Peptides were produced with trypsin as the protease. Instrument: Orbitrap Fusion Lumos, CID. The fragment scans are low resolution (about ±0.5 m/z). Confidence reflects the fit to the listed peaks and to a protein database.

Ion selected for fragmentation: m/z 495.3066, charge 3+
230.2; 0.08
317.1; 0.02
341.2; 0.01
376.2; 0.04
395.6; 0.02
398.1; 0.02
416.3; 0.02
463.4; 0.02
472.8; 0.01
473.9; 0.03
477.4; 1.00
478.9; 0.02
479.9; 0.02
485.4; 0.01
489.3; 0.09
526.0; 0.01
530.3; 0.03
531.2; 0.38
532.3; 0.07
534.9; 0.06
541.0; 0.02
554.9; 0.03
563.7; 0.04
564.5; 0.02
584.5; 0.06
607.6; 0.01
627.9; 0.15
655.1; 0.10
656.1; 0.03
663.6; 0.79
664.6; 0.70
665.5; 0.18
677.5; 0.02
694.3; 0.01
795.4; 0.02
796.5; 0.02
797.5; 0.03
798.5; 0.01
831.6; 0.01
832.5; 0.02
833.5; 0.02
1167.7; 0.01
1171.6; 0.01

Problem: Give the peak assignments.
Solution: 317.1 [b1] | 416.3 [b2] | 477.4 [y4(2+)] | 489.3 [parent-H2O(3+)] | 531.2 [b3] | 532.3 [b3 13C] | 534.9 [y5(2+)] | 554.9 [b6(2+)] | 584.5 [y6(2+)] | 694.3 [b4] | 1167.7 [y6]

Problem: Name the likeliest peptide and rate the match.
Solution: [TMT6plex]-SVDYGK[TMT6plex]K[TMT6plex]
Probability correct: 99%
Other contenders: none in contention